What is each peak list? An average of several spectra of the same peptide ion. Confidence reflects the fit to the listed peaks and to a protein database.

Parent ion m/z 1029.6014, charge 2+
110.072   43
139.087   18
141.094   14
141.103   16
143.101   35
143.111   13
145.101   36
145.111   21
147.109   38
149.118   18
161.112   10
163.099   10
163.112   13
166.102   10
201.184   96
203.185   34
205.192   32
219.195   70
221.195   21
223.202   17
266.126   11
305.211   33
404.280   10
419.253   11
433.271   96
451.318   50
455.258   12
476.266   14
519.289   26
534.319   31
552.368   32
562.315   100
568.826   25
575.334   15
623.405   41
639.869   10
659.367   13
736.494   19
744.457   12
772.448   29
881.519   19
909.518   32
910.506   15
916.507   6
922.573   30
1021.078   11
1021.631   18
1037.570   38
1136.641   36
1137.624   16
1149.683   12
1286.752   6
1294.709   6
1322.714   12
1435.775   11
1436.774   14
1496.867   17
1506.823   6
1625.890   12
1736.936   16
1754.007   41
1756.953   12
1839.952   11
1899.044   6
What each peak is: y1 +K(itraq8) 451.318, y2 +T 552.368, y3 +A 623.405, y4 +L 736.494, y5 +W 922.573, y6 +V 1021.631, y7 +Q 1149.683, y8 +H 1286.752, y10 +PL 1496.867, y11 +E 1625.890, b1 +(itraq8)-Q 433.271, b2 +E 562.315, b3 +P 659.367, b4 +L 772.448, b5 +H 909.518, b6 +Q 1037.570, b6^2 519.289, b7 +V 1136.641, b7^2 568.826, b8 +W 1322.714, b9 +L 1435.775, b10 +A 1506.823, a2 534.319, a4 744.457, a5 881.519, a8 1294.709, precursor-NH3^2 1021.078, internal HQ 266.126, internal PLHQ 476.266, internal PLHQV 575.334, immonium H 110.072, tag ion 305.211, b5 iso1 910.506, b9 iso1 1436.774
Best match: (itraq8)-QEPLHQVWLATK(itraq8)
Reliability: confident
Molecular formula: C81[13C]14H152N24[15N]2O24; Calculated monoisotopic mass: 2057.1883 Da; Protein: Iron-sulfur cluster assembly protein CyaY (cyaY, P27838); Residues: 54-65; Taxon: Escherichia coli

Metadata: Sample species: Escherichia coli. These are HCD spectra.